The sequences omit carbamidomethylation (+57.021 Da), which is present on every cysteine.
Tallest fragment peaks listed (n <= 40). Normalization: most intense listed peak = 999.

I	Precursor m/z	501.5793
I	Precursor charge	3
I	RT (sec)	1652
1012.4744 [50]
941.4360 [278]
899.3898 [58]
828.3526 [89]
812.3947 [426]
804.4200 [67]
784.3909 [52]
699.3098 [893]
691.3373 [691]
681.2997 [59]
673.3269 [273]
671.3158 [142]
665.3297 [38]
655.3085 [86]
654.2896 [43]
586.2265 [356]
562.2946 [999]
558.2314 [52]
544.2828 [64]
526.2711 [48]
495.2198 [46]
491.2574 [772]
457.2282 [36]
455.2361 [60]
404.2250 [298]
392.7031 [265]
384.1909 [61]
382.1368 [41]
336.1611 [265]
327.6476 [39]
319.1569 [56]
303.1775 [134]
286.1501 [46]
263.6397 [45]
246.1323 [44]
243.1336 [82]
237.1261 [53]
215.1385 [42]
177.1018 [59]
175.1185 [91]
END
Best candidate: GFDHEILEASTQR
Confidence: 99%
Molecular formula: C64H99N19O23 | Theoretical neutral mass: 1501.7161 Da | Precursor error: -0.0 ppm | Intensity explained: 83% | Backbone bonds with an ion: 8 of 12 | Protein: Small ribosomal subunit protein uS10 (rpsJ, A0A0D8FX42) | Organism: Ferrimicrobium acidiphilum | Measured neutral mass: 1501.716 Da
What each peak is: y1 175.12, a2 177.10, internal-EI-28 215.14, y4-18^2 237.13, internal-EI 243.13, y4^2 246.13, y2-17 286.15, y2 303.18, internal-DHE 382.14, y3 404.23, y4 491.26, internal-DHEI 495.22, y5-18 544.28, a5 558.23, y5 562.29, b5 586.23, a6 671.32, y6-18 673.33, b6-18 681.30, y6 691.34, b6 699.31, y7 804.42, b7 812.39, b8 941.44, b9 1012.47

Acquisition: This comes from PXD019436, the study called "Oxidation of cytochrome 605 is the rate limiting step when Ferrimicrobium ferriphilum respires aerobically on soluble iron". The sample material stems from Ferrimicrobium acidiphilum DSM 19497. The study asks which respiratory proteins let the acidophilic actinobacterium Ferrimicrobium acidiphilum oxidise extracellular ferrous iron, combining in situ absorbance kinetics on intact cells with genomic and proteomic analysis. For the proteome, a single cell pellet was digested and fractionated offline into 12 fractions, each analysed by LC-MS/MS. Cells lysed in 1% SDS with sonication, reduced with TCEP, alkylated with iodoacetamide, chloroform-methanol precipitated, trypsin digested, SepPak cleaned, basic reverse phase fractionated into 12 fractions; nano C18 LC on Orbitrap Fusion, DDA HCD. Sample conditions: strain: DSM 19497; material: cells. Digestion: trypsin. How were the spectra acquired? On Orbitrap Fusion, using HCD.